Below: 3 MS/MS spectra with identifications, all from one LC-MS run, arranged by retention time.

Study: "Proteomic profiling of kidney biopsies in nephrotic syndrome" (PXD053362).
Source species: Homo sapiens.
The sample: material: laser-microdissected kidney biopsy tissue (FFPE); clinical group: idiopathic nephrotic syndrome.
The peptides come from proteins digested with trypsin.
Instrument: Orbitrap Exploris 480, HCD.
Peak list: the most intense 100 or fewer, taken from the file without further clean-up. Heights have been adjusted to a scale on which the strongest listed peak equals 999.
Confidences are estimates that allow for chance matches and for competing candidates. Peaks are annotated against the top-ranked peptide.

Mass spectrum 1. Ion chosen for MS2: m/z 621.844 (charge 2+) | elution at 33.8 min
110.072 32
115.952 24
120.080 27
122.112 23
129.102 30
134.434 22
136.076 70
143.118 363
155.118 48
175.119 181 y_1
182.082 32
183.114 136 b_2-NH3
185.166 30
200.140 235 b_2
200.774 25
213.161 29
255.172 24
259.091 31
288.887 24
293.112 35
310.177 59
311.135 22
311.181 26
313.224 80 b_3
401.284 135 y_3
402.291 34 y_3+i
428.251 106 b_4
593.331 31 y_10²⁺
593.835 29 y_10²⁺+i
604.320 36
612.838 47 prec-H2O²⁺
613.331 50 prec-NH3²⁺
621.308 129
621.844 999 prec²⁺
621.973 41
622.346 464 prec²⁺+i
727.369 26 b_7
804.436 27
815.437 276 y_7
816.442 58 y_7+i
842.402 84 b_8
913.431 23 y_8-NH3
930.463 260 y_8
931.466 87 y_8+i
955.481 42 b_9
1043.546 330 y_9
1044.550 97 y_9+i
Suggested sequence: GK(+14.02)LDGNQDLIR
Estimated probability: 0.90
Lower-ranked matches: none
Backbone bonds with an ion: 8 of 10

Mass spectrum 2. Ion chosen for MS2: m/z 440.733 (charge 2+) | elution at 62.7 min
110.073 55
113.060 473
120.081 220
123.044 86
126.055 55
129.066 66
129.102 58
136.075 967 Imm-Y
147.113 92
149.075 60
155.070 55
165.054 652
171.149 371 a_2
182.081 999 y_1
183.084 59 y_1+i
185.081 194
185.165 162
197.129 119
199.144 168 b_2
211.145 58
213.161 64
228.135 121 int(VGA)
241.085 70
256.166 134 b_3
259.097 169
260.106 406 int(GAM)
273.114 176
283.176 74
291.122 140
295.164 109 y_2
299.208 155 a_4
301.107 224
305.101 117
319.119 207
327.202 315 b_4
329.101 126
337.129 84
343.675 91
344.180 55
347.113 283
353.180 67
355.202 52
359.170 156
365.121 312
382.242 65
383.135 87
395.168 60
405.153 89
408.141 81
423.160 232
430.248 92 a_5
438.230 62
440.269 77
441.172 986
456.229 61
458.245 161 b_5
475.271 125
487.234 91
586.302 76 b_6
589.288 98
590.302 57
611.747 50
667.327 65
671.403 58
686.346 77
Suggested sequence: VVGAMQLY
Estimated probability: 0.99
Lower-ranked matches: none
Backbone bonds with an ion: 6 of 7

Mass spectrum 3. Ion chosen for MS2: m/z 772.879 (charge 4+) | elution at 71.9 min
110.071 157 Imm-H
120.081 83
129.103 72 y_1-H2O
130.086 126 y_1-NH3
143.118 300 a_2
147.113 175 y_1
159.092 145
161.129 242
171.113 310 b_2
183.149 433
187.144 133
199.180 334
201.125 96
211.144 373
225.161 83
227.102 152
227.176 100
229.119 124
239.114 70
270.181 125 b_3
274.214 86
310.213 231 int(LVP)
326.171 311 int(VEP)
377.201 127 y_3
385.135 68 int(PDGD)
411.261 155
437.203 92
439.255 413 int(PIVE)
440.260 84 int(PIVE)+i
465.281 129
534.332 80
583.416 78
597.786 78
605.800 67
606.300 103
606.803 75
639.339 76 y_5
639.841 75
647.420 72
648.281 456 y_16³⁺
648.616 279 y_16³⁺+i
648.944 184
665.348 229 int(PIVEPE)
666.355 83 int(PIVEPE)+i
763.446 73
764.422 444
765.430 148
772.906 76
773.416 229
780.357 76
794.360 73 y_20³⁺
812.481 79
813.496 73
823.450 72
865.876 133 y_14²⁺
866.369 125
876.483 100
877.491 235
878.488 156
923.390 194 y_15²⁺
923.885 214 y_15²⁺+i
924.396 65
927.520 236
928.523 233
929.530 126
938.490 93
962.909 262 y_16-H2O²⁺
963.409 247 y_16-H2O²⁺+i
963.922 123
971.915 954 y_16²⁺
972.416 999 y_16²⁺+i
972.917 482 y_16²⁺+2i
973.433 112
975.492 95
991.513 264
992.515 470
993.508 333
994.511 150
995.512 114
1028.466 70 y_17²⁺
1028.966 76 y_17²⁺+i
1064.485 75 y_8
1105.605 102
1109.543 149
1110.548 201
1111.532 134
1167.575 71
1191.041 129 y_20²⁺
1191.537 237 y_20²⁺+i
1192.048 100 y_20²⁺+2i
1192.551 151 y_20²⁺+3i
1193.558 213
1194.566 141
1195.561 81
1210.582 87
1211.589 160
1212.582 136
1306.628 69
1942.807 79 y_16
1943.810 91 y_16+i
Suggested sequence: GLVPIVEPEVIPDGDHDLEHC(+57.02)QYVTEK
Estimated probability: 0.99
Lower-ranked matches: none
Backbone bonds with an ion: 11 of 26